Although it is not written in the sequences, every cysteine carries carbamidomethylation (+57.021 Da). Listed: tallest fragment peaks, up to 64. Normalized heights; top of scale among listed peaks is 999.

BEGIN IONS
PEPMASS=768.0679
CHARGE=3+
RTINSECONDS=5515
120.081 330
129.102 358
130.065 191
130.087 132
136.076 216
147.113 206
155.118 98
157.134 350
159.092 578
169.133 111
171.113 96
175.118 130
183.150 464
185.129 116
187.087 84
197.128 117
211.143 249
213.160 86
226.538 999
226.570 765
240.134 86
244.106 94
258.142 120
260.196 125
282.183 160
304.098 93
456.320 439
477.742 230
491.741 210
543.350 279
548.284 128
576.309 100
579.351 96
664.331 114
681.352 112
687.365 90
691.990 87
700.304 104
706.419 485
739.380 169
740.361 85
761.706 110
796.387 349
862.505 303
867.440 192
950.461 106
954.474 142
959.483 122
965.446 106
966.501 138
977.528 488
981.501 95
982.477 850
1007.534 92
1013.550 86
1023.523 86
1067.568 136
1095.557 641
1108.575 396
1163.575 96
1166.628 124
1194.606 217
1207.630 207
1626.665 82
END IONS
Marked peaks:
* 129.102 = y1-H2O
* 130.087 = y1-NH3
* 136.076 = Imm-Y
* 147.113 = y1
* 159.092 = Imm-W
* 169.133 = int PV-CO
* 171.113 = int IG
* 197.128 = int PV
* 213.160 = int IV
* 244.106 = int GW
* 260.196 = y2
* 304.098 = int MDG
* 456.320 = y4
* 491.741 = b8++
* 543.350 = y5
* 548.284 = b9++
* 706.419 = y6
* 739.380 = b6
* 740.361 = b13-H2O++
* 796.387 = b7
* 862.505 = y8
* 954.474 = a8
* 965.446 = b8-NH3
* 977.528 = y9
* 982.477 = b8
* 1067.568 = a9
* 1095.557 = b9
* 1108.575 = y10
* 1166.628 = a10
* 1194.606 = b10
* 1207.630 = y11
Putative peptide: NERPEIGWIVMDGVYSPVLK
Certainty: 99%
Mods: none
Precursor error: -0.4 ppm
Intensity explained: 56%
Backbone bonds with an ion: 12 of 19
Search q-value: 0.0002
Protein match: DNA-directed RNA polymerase subunit alpha (rpoA, H9UD69)
Location: 161-180
Organism: Fervidobacterium pennivorans
Measured neutral mass: 2301.182 Da
Residues the ladder does not order: N1-I6, G13-V14, P17-V18

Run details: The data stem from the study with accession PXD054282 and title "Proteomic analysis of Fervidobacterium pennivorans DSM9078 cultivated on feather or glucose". The sample was prepared from Fervidobacterium pennivorans DSM 9078. Sample conditions: strain: DSM 9078; genome: CP003260. Digest: trypsin. Mass spectrometer used: Orbitrap Exploris 480.